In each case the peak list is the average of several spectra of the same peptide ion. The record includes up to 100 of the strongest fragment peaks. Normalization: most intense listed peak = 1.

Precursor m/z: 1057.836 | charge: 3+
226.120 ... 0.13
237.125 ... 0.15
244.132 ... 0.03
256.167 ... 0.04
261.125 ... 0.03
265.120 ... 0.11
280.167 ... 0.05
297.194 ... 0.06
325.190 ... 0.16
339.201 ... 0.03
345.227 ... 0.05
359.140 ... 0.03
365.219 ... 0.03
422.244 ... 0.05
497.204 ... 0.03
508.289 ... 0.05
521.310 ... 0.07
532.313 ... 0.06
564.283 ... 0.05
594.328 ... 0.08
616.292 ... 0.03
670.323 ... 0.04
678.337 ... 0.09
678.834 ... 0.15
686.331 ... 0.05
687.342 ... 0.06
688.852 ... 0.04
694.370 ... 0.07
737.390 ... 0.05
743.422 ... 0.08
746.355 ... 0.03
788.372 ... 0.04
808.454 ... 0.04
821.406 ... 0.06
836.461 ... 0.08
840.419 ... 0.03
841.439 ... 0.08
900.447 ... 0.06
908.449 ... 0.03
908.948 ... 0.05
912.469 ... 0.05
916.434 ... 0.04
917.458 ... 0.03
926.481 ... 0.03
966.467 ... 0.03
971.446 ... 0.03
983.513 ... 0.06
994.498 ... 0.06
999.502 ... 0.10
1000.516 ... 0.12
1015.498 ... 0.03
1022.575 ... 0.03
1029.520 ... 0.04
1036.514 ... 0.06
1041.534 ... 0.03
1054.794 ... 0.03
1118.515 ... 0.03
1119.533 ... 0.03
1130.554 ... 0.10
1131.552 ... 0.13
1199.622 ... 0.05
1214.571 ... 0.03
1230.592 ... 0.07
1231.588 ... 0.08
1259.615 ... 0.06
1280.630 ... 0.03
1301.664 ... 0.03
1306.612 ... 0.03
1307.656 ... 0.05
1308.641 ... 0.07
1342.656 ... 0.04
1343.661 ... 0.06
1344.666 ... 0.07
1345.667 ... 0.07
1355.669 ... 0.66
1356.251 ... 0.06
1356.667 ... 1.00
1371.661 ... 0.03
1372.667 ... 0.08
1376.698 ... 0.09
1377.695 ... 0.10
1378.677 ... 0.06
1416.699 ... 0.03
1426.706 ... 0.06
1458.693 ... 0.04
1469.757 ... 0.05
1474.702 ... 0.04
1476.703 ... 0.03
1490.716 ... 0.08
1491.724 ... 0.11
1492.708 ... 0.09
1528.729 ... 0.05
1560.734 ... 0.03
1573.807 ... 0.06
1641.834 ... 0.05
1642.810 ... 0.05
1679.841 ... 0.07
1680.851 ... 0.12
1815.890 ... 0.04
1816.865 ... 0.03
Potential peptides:
1) IAATMDN(+0.98)AQKGEIM(+15.99)PN(+0.98)IPQMSAFWYAVR [probable, 90%]
Formula: C140H215N35O43S3; Intensity explained: 55%; Bond coverage: 13 of 27; Order taken from the database: I1-A3, T4-M5, D6-E12, P15-I17, P18-Q19, A26-R28
Fragment matches:
ion	m/z
y11+i	1356.67
y11	1355.67
y11^2+i	678.83
internal AAT-H2O	226.12
y9+i	1131.55
y8+i	1000.52
y14	1680.85
b14	1491.72
y8	999.50
y9	1130.55
b14+i	1492.71
y11^2	678.34
y6	841.44
b12	1231.59
b27-NH3^2	1490.72
b23-H2O^2	1230.59
b13+i	1345.67
b13	1344.67
y5	694.37
parent-CH4SO^3	1036.51
b17-NH3^2	900.45
y25-CH4SO^2	1426.71
y7	912.47
b17^2	908.95
y4	508.29
y3	345.23
y25^2	1458.69
y23^2	1342.66
b14-NH3	1474.70
b3	256.17
internal AAT	244.13
b4-H2O	339.20
b12-NH3	1214.57
b12^2	616.29
y19-NH3^2	1119.53
b17	1816.87
b14^2	746.36

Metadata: The origin of the sample is Escherichia coli. Fragmentation: HCD.